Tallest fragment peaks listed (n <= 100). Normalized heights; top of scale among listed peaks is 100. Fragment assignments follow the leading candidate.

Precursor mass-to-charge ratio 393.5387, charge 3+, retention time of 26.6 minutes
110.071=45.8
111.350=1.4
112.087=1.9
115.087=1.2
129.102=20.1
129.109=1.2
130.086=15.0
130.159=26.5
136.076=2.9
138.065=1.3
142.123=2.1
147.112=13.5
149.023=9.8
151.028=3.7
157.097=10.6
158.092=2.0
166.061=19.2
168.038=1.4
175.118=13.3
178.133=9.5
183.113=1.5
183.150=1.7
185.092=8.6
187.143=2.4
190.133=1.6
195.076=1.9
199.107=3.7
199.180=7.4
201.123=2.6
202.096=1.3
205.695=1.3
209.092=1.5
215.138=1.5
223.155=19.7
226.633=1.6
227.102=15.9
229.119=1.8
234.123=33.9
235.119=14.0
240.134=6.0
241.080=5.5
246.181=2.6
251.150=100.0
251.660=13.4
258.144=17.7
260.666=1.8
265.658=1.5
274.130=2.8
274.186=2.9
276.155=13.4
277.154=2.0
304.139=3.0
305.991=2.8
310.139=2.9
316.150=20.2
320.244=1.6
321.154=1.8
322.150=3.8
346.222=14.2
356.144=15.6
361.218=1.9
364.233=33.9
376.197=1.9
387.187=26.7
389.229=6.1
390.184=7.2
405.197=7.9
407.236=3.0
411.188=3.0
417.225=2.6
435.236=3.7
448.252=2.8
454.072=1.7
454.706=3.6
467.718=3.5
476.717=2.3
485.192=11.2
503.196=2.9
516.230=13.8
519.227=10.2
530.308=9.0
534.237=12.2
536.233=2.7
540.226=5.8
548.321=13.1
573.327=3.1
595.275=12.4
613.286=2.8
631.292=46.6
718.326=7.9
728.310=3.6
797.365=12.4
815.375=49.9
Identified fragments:
mz,ion
147.112,y1
276.155,y2
405.197,y3
534.237,y4
631.292,y5
316.150,y5++
718.326,y6
815.375,y7
476.717,y8++
364.233,b3
548.321,b5
129.102,y1-H2O
130.086,y1-NH3
258.144,y2-H2O
387.187,y3-H2O
516.230,y4-H2O
613.286,y5-H2O
797.365,y7-H2O
467.718,y8-H2O++
346.222,b3-H2O
530.308,b5-H2O
265.658,b5-H2O++
199.180,a2
157.097,int(PS-CO)
185.092,int(PS)
199.107,int(PE-CO)
209.092,int(PE-H2O)
223.155,int(LH-CO)
227.102,int(PE)
235.119,int(HP)
251.150,int(LH)
304.139,int(HPS-H2O)
322.150,int(HPS)
356.144,int(PEE)
411.188,int(PSPE)
435.236,int(LHPS)
540.226,int(PSPEE)
110.071,immonium H
Peptide call: LLHPSPEEEK (confidence 0.99)
Modified residues: none; Elemental formula: C52H83N13O18; Share of listed intensity explained: 69%; Protein's organism: Homo sapiens; Residues whose order the peaks leave open: none

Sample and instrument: The sample under study is from Homo sapiens. Dissociation method: HCD.